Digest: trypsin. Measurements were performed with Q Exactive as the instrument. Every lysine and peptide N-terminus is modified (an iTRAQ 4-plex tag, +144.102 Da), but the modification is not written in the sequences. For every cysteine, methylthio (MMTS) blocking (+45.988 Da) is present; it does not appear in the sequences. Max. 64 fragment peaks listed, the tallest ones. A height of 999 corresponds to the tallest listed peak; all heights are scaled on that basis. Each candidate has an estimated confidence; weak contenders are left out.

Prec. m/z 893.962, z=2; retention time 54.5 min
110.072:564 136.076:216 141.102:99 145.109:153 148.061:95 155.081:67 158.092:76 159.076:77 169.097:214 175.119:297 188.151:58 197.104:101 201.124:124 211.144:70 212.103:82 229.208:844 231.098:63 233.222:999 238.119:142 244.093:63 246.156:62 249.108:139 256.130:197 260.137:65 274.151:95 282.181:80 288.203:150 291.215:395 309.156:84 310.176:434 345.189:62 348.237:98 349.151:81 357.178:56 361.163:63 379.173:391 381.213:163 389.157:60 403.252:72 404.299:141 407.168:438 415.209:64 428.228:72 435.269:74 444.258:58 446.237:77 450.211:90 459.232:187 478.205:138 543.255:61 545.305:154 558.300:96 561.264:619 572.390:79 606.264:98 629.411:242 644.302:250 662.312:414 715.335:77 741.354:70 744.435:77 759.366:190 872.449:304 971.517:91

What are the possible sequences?
EATDTPIVIQPASATE
How sure: very strong

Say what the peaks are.
* 148.061 = y1
* 249.108 = y2
* 274.151 = b1
* 345.189 = b2
* 446.237 = b3
* 561.264 = b4
* 662.312 = b5
* 759.366 = b6
* 872.449 = b7
* 971.517 = b8
* 231.098 = y2-18
* 428.228 = b3-18
* 543.255 = b4-18
* 644.302 = b5-18
* 741.354 = b6-18
* 246.156 = a1
* 238.119 = int(PAS-18)
* 256.130 = int(PAS)
* 145.109 = intact tag

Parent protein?
DnaJ homolog subfamily C member 5 (Dnajc5, P60904), residues 165 to 180.

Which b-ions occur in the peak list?
b1, b2, b3, b4, b5, b6, b7 and b8.

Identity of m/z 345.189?
The identity of the m/z 345.189 peak is b2: the first 2 residues (EA), charge 1+.